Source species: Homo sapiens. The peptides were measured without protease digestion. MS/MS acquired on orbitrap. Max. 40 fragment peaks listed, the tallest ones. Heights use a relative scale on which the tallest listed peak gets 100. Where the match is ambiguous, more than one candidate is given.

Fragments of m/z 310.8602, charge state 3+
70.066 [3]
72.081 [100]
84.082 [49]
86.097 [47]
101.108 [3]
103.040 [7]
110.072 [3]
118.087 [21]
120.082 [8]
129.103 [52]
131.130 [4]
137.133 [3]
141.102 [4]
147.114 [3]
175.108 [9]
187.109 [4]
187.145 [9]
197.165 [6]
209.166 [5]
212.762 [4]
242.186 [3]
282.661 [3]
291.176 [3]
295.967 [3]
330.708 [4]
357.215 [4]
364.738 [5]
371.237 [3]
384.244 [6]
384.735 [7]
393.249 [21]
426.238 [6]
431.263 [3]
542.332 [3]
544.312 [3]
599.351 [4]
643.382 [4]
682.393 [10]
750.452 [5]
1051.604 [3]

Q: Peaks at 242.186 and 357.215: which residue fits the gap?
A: Gap of 115.029 observed, consistent with residue mass 115.027 for aspartate (D).

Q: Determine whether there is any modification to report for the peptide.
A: Negative.

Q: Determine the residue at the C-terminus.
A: Valine (V).

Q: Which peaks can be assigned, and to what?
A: y_1 (118.087), y_2 (175.108), b_2 (242.186), b_3 (357.215), b_5 (542.332), b_6 (643.382), a_1 (101.108), imm V (72.081), imm K-NH3 (84.082), imm L/I (86.097)

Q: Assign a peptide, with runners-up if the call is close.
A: KIDGKTIGV
ID confidence: very strong, 99%

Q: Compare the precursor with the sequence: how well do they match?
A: Using the theoretical m/z of 310.8588, one obtains an error of +4.5 ppm.